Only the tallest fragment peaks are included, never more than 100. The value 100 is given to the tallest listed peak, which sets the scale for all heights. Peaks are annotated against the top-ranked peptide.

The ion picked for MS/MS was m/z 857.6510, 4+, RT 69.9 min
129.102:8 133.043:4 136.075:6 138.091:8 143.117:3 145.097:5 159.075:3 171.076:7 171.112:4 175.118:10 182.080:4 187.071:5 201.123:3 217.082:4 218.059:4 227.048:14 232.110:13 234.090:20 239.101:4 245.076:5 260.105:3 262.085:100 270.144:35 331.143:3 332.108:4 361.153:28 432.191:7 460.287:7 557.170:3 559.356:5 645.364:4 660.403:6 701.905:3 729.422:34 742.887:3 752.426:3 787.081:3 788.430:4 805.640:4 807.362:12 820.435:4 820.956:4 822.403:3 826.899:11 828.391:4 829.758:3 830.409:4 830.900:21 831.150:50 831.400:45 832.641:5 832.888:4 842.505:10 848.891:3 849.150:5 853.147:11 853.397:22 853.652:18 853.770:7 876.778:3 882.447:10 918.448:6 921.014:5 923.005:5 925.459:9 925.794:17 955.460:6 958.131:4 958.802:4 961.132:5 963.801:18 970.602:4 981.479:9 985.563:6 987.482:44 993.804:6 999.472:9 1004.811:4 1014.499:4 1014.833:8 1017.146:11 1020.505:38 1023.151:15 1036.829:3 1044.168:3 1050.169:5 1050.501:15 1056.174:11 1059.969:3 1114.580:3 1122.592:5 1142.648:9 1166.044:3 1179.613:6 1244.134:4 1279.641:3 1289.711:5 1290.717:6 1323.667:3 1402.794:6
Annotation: none
Assignment: no peptide assigned
Measured neutral mass: 3426.575 Da

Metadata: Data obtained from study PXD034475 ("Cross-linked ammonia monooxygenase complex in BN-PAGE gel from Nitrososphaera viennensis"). Sample from Nitrososphaera viennensis EN76. Recorded for this sample: strain: EN76; material: membrane protein complex (ammonia monooxygenase band); treatment: DSSO cross-linking; medium: freshwater medium with ammonium chloride and pyruvate, continuous culture; extract: DDM membrane extract, BN-PAGE band 7. Protease for the digest: trypsin. Mass spectrometer Q Exactive HF, fragmentation HCD.